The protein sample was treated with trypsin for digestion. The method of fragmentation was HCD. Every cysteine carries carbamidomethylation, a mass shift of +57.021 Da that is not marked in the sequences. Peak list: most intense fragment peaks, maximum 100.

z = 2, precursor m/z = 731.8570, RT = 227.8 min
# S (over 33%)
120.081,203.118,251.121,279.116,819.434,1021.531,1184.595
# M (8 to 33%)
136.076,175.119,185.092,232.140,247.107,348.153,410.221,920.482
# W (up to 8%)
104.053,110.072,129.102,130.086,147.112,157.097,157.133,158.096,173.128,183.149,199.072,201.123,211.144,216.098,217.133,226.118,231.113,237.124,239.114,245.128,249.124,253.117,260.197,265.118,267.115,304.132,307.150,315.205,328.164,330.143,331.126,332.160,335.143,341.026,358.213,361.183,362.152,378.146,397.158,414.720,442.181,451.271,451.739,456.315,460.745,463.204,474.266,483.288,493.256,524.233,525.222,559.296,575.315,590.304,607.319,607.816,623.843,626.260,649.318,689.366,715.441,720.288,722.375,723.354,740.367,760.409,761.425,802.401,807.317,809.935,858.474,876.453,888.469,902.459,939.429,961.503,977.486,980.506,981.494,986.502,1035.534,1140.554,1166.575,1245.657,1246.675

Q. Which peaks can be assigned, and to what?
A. y7+ (819.434) | a2+ (251.121) | b2+ (279.116) | y10+ (1184.595) | imm. F (120.081) | y9+ (1021.531) | imm. Y (136.076) | y8+ (920.482) | y2+ (232.140) | y7++ (410.221) | int(YT-H2O) (247.107) | y1+ (175.119) | y5+ (575.315) | y8-H2O++ (451.739) | int(YT) (265.118) | imm. M (104.053) | b3+ (442.181) | y3+ (361.183) | int(YT-CO) (237.124) | int(FT) (249.124) | y8++ (460.745) | b5-H2O+ (626.260) | y4+ (474.266) | y7-NH3+ (802.401) | int(FT-H2O) (231.113) | y10-H2O+ (1166.575) | int(PF) (245.128) | int(PF-CO) (217.133) | y11-H2O++ (649.318)

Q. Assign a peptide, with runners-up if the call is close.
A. FMYTTPFTLEGR (confidence 0.99)

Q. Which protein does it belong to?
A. Dedicator of cytokinesis protein 8 (DOCK8, Q8NF50), residues 1893 to 1904.

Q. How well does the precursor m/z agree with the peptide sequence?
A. The error is +2.2 ppm relative to the theoretical m/z of 731.8554.

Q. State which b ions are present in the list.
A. b2 and b3.